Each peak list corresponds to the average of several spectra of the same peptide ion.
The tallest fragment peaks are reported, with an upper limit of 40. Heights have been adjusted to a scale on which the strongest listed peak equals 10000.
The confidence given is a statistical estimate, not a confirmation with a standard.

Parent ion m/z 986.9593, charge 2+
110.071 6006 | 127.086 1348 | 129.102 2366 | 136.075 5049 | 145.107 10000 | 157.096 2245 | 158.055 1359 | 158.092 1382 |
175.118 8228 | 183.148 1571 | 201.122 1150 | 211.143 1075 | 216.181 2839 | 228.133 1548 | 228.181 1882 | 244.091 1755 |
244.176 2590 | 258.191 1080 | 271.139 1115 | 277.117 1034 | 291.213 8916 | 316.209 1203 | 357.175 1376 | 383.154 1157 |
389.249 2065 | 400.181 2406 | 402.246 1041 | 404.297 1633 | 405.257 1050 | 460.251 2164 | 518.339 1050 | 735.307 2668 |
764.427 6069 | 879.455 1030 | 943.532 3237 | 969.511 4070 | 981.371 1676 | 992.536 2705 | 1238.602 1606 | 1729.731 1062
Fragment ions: 175.118 -> y1; 389.249 -> y3; 764.427 -> y6; 879.455 -> y7; 992.536 -> y8; 1238.602 -> y10; 1729.731 -> y14; 244.176 -> b1; 460.251 -> b3; 735.307 -> b5; 981.371 -> b7; 158.092 -> y1-17; 216.181 -> a1; 145.107 -> whole tag
Proposed peptide: [+144.1021]-VSEC[+57.0215]DMDIDVFELTR (secure)
Theoretical neutral mass: 1971.9040 Da
Explained intensity: 44%
Bond coverage: 8 of 14
Residues the ladder does not order: S2-E3, C4-D5, M6-D7, V10-E12, L13-T14

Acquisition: Organism: Plasmodium falciparum. Fragmentation by HCD.